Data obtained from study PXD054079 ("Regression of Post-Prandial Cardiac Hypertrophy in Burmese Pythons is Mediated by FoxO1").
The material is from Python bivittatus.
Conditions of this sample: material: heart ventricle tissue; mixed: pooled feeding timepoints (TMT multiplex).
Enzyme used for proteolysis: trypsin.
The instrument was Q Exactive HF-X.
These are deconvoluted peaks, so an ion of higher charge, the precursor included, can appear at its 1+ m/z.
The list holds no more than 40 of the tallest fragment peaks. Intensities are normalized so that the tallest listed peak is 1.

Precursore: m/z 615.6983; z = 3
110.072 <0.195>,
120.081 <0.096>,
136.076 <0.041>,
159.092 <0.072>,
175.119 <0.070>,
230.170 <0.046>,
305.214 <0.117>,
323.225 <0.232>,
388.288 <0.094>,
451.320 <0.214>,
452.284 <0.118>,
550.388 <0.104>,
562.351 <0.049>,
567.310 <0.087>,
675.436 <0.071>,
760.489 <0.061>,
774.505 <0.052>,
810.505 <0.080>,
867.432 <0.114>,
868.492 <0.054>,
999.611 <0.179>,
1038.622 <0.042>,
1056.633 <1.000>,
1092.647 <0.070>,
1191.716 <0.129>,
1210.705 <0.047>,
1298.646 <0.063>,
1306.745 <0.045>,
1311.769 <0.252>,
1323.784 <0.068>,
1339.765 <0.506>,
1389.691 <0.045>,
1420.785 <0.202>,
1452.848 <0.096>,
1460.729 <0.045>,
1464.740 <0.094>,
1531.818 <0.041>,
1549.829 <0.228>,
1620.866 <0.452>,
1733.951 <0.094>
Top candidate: [+304.2071]-LSGIVM[+15.9949]NPYVK[+304.2071]
How sure: 0.90
Chemical formula: C72[13C]14H143N15[15N]4O22S; Monoisotopic mass: 1844.0727 Da; Explained intensity: 13%; Backbone bonds with an ion: 6 of 10; From protein: ATP synthase peripheral stalk subunit OSCP, mitochondrial (ATP5PO, A0A9F2MVE1); Position in protein: 73-83; Observed mass: 1844.073 Da; Residues whose order the peaks leave open: L1-G3, M6-N7, P8-Y9
Assignments: 136.076: imm(Y); 305.214: tag ion; 451.320: y1+; 550.388: y2+; 562.351: b3+; 675.436: b4+; 774.505: b5+; 810.505: y4+